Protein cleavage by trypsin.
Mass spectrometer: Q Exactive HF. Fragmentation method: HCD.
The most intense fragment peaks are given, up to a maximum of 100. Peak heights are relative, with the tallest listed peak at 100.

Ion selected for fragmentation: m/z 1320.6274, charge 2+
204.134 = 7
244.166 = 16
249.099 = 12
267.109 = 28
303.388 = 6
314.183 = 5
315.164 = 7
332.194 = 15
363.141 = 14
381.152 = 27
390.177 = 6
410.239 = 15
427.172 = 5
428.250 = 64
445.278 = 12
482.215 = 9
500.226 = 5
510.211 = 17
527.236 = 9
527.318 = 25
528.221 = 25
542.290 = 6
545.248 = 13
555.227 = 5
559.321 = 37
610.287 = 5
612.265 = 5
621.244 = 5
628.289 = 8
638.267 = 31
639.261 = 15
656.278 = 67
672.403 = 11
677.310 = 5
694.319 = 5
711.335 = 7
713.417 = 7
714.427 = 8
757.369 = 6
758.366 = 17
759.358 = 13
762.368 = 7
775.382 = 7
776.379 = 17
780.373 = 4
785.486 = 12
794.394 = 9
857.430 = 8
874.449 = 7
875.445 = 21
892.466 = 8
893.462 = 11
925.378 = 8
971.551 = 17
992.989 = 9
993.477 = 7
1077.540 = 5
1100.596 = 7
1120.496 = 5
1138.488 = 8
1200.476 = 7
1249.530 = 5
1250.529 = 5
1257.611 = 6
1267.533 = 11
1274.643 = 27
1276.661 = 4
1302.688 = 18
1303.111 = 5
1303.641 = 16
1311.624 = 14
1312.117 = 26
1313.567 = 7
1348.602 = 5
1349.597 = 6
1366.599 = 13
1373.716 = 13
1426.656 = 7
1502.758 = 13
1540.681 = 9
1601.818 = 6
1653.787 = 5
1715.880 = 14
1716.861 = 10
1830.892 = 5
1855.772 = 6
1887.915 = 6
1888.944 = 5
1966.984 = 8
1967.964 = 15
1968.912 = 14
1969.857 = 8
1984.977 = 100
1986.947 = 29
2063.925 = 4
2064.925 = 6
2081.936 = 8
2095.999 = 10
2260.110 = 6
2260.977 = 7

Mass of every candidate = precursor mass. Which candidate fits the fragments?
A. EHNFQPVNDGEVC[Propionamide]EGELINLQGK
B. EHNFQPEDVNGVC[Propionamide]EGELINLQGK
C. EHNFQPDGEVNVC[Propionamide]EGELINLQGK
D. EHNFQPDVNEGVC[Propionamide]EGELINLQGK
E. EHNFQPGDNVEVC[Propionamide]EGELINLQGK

EHNFQPGDNVEVC[Propionamide]EGELINLQGK, candidate E.

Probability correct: 0.90
What each peak is:
* 1984.977 = y18
* 656.278 = b5
* 428.250 = y4-NH3
* 559.321 = y5
* 638.267 = b5-H2O
* 267.109 = b2
* 1274.643 = y11
* 381.152 = b3
* 1312.117 = precursor-NH3^2
* 528.221 = b4
* 971.551 = y9
* 510.211 = b4-H2O
* 1967.964 = y18-NH3
* 332.194 = y3
* 639.261 = b5-NH3
* 1715.880 = y15
* 1311.624 = precursor-H2O^2
* 363.141 = b3-H2O
* 1366.599 = b12
* 1502.758 = y13
* 1373.716 = y12
* 445.278 = y4
* 249.099 = b2-H2O
* 785.486 = y7
* 672.403 = y6
* 1267.533 = b11
* 2095.999 = y19-NH3
* 527.236 = int(HNFQ)
* 992.989 = y18^2
* 628.289 = a5
* 925.378 = b8
* 1138.488 = b10
* 2081.936 = b18
* 315.164 = y3-NH3
* 204.134 = y2
* 1100.596 = y10
* 2064.925 = b18-NH3
* 1601.818 = y14
* 1257.611 = y11-NH3
* 2260.110 = y20
* 390.177 = int(NFQ)
* 1349.597 = b12-H2O 13C
* 1855.772 = b16
* 542.290 = y5-NH3
* 1887.915 = y17
* 1250.529 = b11-H2O 13C
* 500.226 = a4
* 1348.602 = b12-H2O
* 314.183 = y3-H2O
* 1830.892 = y16
* 612.265 = int(PGDNVE)
* 1249.530 = b11-H2O
* 1120.496 = b10-H2O
* 2063.925 = b18-H2O